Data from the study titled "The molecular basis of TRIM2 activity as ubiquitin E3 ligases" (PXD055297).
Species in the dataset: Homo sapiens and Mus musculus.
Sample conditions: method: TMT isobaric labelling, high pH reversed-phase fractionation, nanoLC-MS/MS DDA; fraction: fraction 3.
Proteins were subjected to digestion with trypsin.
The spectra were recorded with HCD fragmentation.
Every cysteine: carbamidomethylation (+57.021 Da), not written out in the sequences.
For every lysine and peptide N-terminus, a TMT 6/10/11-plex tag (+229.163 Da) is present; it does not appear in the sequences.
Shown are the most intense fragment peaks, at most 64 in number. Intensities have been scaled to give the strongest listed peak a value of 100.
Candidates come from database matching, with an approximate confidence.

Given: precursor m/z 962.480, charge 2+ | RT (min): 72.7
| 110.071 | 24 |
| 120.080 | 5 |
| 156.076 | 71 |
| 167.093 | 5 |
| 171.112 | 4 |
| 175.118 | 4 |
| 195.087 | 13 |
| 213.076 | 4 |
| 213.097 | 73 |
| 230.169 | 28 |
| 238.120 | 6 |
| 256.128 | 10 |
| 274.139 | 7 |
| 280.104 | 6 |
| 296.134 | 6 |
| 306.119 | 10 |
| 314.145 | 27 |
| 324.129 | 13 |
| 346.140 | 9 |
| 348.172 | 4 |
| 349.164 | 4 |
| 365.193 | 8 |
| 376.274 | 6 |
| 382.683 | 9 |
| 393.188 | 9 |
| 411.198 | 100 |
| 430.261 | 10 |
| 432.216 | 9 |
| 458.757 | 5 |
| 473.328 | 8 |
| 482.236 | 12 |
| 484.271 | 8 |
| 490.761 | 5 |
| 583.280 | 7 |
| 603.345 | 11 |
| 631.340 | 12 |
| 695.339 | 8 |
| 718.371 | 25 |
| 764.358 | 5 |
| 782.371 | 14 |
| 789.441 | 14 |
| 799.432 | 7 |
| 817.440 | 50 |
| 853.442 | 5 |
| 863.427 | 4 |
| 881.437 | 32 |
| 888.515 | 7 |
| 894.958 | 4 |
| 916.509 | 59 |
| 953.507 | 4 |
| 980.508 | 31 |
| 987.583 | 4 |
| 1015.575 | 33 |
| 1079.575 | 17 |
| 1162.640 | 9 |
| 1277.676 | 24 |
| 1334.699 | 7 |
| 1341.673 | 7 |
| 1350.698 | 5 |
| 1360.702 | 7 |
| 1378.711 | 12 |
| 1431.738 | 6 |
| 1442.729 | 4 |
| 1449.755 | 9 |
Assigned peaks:
156.076 y1+
213.097 y2+
314.145 y3+
411.198 y4+
482.236 y5+
583.280 y6+
695.339 b4+
782.371 b5+
881.437 b6+
980.508 b7+
1079.575 b8+
1341.673 b10+
1442.729 b11+
195.087 y2-H2O+
296.134 y3-H2O+
393.188 y4-H2O+
484.271 b3-CH4SO+
631.340 b4-CH4SO+
718.371 b5-CH4SO+
764.358 b5-H2O+
817.440 b6-CH4SO+
863.427 b6-H2O+
916.509 b7-CH4SO+
1015.575 b8-CH4SO+
1162.640 b9-CH4SO+
1277.676 b10-CH4SO+
1378.711 b11-CH4SO+
1449.755 b12-CH4SO+
853.442 a6+
238.120 internal-PTG-H2O
256.128 internal-PTG
110.071 Imm-H
120.080 Imm-F
230.169 whole tag
Best hit: GM[+15.9949]NFSVVVFDTAPTGH
Chance of being right: 99%
Competing matches: none close
Modifications: oxidation on M2
Calculated monoisotopic mass: 1922.9399 Da
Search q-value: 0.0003